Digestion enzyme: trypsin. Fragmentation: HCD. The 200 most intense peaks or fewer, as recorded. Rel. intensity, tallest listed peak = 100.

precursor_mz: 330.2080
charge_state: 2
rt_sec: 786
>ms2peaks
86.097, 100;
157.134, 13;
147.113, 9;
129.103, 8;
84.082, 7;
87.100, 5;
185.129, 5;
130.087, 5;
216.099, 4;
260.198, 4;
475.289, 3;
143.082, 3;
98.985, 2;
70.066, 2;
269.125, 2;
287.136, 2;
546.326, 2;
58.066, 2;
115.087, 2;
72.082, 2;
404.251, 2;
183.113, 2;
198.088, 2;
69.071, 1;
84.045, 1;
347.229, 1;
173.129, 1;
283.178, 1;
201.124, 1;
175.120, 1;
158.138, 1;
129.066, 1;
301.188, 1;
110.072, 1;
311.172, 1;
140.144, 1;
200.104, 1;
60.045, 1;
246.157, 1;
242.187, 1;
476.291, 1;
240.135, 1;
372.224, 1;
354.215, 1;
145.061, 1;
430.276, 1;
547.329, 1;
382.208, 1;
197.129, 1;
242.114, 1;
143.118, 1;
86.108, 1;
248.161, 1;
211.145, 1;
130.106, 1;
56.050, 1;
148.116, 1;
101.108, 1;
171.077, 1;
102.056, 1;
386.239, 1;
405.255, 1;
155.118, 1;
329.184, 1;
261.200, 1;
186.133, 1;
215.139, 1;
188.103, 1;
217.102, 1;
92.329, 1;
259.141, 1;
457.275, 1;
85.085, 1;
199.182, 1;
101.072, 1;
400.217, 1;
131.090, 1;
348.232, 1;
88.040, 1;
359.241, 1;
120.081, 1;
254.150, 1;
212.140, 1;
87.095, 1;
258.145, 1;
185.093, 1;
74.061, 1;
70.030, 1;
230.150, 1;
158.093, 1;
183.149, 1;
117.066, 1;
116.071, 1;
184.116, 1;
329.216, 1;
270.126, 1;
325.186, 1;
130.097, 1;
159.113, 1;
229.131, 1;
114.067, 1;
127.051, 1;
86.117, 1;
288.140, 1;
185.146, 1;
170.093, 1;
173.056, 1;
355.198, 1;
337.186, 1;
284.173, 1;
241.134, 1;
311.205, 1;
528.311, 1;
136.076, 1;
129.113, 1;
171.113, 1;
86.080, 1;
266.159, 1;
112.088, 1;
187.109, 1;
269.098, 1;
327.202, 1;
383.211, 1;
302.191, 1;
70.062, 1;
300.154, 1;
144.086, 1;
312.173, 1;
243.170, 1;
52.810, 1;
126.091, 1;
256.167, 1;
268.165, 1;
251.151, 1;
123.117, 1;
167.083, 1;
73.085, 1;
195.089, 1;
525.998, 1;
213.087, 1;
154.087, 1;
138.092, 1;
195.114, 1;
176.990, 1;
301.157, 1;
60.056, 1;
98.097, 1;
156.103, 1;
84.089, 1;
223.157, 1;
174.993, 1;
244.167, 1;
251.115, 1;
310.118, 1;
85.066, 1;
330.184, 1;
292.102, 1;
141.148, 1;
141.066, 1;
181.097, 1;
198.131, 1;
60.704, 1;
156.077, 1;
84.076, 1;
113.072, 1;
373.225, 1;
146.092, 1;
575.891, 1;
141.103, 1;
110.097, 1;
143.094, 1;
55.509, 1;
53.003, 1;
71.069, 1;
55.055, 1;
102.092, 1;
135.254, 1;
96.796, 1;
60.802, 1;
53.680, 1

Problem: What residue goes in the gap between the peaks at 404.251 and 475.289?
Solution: Gap 71.038: alanine (A), residue mass 71.037.

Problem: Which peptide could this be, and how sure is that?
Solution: LAAGSLK (confidence 99%)

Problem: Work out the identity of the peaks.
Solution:
147.113: y1
260.198: y2
347.229: y3
404.251: y4
475.289: y5
546.326: y6
185.129: b2
256.167: b3
400.217: b5
129.103: y1-H2O
130.087: y1-NH3
242.187: y2-H2O
243.170: y2-NH3
386.239: y4-H2O
457.275: y5-H2O
528.311: y6-H2O
382.208: b5-H2O
157.134: a2
372.224: a5
101.072: int(AG-CO)
115.087: int(AA-CO)
117.066: int(GS-CO)
127.051: int(GS-H2O)
129.066: int(AG)
143.082: int(AA)
145.061: int(GS)
173.129: int(SL-CO)
183.113: int(SL-H2O)
198.088: int(AGS-H2O)
200.104: int(AAG)
201.124: int(SL)
216.099: int(AGS)
240.135: int(GSL-H2O)
258.145: int(GSL)
287.136: int(AAGS)
329.184: int(AGSL)
60.045: immonium S
84.082: immonium K-NH3
86.097: immonium L/I
101.108: immonium K
85.085: immonium K-NH3 iso1
131.090: y1-NH3 iso1
144.086: int(AA) iso1
148.116: y1 iso1
158.138: a2 iso1
184.116: int(SL-H2O) iso1
186.133: b2 iso1
217.102: int(AGS) iso1
261.200: y2 iso1
288.140: int(AAGS) iso1
348.232: y3 iso1
373.225: a5 iso1
383.211: b5-H2O iso1
405.255: y4 iso1
476.291: y5 iso1
547.329: y6 iso1

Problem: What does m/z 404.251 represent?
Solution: Peak at m/z 404.251, assigned y4: the last 4 residues (GSLK), charge 1+.